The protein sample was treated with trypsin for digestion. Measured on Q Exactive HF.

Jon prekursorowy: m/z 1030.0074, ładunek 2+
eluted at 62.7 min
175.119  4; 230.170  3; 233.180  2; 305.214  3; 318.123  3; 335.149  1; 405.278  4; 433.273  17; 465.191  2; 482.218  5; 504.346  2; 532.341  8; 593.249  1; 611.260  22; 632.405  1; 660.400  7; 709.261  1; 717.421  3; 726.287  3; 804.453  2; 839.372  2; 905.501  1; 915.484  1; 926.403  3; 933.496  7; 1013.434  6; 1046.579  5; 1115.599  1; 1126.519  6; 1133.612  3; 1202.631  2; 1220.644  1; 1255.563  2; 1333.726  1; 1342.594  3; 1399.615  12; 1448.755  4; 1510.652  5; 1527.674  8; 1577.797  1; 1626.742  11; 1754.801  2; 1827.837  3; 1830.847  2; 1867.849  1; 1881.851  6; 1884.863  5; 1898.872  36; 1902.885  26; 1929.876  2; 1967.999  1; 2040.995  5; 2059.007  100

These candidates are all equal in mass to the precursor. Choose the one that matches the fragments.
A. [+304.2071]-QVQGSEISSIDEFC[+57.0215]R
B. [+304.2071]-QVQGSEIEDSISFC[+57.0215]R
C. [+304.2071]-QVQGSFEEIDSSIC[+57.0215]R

[+304.2071]-QVQGSEISSIDEFC[+57.0215]R, listed as A. Count the b and y ions that match: 26 for A, 19 for B and 13 for C.

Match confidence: 99%
Fragment ions: 175.119 is y1 | 305.214 is whole tag | 318.123 is y2-NH3 | 335.149 is y2 | 405.278 is a1 | 433.273 is b1 | 465.191 is y3-NH3 | 482.218 is y3 | 504.346 is a2 | 532.341 is b2 | 593.249 is y4-H2O | 611.260 is y4 | 632.405 is a3 | 660.400 is b3 | 709.261 is y5-NH3 | 717.421 is b4 | 726.287 is y5 | 804.453 is b5 | 839.372 is y6 | 905.501 is a6 | 915.484 is b6-H2O | 926.403 is y7 | 933.496 is b6 | 1013.434 is y8 | 1046.579 is b7 | 1115.599 is b8-H2O | 1126.519 is y9 | 1133.612 is b8 | 1202.631 is b9-H2O | 1220.644 is b9 | 1255.563 is y10 | 1333.726 is b10 | 1342.594 is y11 | 1399.615 is y12 | 1448.755 is b11 | 1510.652 is y13-NH3 | 1527.674 is y13 | 1577.797 is b12 | 1626.742 is y14 | 2059.007 is precursor